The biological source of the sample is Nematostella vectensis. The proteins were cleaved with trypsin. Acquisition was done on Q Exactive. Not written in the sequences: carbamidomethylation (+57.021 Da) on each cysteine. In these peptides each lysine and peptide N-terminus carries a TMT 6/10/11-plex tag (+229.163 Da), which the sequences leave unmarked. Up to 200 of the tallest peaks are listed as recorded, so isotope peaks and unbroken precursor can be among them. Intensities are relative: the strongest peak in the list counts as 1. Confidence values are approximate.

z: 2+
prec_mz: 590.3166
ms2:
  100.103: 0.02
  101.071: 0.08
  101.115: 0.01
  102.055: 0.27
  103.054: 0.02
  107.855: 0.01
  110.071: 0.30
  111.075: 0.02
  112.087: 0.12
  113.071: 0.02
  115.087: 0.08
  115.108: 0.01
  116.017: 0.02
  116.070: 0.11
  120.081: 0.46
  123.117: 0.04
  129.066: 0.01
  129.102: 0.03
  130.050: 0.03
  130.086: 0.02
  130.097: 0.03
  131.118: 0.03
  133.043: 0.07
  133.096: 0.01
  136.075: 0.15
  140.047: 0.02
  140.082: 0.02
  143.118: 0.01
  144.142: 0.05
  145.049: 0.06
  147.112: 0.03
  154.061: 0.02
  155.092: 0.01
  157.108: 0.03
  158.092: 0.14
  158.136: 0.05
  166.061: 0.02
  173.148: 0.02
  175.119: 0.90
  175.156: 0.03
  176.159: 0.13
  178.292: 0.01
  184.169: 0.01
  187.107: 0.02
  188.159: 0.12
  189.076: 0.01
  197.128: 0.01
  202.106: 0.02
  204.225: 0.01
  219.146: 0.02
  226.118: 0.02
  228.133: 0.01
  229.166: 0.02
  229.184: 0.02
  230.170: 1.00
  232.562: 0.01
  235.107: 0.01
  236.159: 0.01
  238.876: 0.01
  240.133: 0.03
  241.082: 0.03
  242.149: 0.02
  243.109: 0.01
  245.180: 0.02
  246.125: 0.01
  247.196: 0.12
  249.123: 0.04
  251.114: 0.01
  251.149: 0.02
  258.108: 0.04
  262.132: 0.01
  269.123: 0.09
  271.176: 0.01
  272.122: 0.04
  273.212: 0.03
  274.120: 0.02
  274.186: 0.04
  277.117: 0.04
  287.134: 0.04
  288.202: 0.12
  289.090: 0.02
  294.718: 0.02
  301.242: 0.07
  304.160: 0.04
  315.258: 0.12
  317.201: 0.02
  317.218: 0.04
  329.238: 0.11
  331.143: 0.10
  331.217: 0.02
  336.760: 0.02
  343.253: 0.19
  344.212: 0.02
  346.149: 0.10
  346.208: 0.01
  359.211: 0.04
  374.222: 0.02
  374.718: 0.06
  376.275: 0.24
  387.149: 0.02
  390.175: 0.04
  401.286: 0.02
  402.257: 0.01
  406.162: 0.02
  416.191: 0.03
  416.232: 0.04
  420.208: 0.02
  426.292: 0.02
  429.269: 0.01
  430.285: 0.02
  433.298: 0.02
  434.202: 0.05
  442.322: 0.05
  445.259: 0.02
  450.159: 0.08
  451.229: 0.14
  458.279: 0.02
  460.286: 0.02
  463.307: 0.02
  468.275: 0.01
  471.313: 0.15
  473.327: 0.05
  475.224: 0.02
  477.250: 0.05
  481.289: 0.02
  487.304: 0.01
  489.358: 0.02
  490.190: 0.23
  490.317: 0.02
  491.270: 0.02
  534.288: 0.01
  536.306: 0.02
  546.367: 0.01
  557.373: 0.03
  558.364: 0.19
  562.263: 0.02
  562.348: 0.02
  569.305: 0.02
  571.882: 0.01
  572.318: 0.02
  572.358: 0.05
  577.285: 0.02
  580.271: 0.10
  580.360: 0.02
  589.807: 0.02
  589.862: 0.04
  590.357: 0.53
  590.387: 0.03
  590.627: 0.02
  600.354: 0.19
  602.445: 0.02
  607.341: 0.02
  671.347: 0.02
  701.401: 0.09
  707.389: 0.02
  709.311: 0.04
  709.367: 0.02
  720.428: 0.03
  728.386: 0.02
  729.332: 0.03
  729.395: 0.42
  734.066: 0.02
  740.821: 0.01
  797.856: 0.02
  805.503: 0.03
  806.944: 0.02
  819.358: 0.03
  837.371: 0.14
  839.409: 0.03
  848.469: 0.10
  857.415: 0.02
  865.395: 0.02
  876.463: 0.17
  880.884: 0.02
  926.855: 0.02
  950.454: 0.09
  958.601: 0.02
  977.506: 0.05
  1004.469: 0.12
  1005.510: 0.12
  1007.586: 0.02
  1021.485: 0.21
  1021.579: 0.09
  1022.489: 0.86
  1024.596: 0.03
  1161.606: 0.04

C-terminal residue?
Arginine, i.e. R.

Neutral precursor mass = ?
The expression (m/z − 1.00728) × 2 evaluates to 1178.619 Da.

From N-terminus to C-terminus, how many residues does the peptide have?
7 residues long.

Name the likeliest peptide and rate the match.
LQEEFER
Posterior probability: 0.99

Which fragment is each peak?
intact tag 230.170; y1 175.119; F immonium 120.081; b4 729.395; E immonium 102.055; b1 343.253; b3 600.354; b5 876.463; b2 471.313; y1-17 158.092; y6 837.371; y3 451.229; b6 1005.510; R-17 immonium 112.087; a1 315.258; y4 580.271; a5 848.469; a4 701.401; Q immonium 101.071; a3 572.358; y3-17 434.202; a6 977.506; y5 709.311; y2-17 287.134; y2 304.160; y6-18 819.358; y1-18 157.108; int QEE 387.149; int EEF 406.162; y4-18 562.263

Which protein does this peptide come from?
FERM domain-containing protein (NEMVEDRAFT_v1g247943, A7SXF9), residues 398 to 404 (shared; other genes: 1).

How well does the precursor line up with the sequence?
Computed m/z 590.3140, giving +4.4 ppm error.

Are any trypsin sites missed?
There are none.

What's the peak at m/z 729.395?
m/z 729.395 is due to b4, that is, the first 4 residues (LQEE), charge 1+.